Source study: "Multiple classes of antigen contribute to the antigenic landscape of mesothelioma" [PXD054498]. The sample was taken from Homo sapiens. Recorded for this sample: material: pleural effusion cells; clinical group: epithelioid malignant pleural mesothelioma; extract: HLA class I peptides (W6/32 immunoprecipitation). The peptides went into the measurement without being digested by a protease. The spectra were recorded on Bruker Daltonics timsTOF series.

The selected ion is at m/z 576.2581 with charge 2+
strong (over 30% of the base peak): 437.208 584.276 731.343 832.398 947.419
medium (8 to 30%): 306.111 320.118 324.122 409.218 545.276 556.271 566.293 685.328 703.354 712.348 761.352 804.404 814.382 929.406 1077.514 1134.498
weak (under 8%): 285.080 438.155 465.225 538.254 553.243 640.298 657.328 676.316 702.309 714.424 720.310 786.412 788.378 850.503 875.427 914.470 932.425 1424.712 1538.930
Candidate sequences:
  GEHLFFTDW 0.99
Formula: C56H70N12O15 | Monoisotopic mass: 1150.5084 Da | Error: -5.8 ppm | Intensity explained: 71% | Backbone bonds with an ion: 6 of 8 | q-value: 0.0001 | Protein: Low-density lipoprotein receptor-related protein 2 (LRP2, P98164) | Residues: 923-931 | Precursor neutral mass: 1150.502 Da | Order not fixed by the main ion series: G1-H3
Peaks accounted for:
* 320.118 = y2
* 324.122 = b3
* 437.208 = b4
* 584.276 = b5
* 731.343 = b6
* 832.398 = b7
* 947.419 = b8
* 306.111 = b3-H2O
* 814.382 = b7-H2O
* 929.406 = b8-H2O
* 409.218 = a4
* 703.354 = a6
* 804.404 = a7
* 545.276 = HLFF internal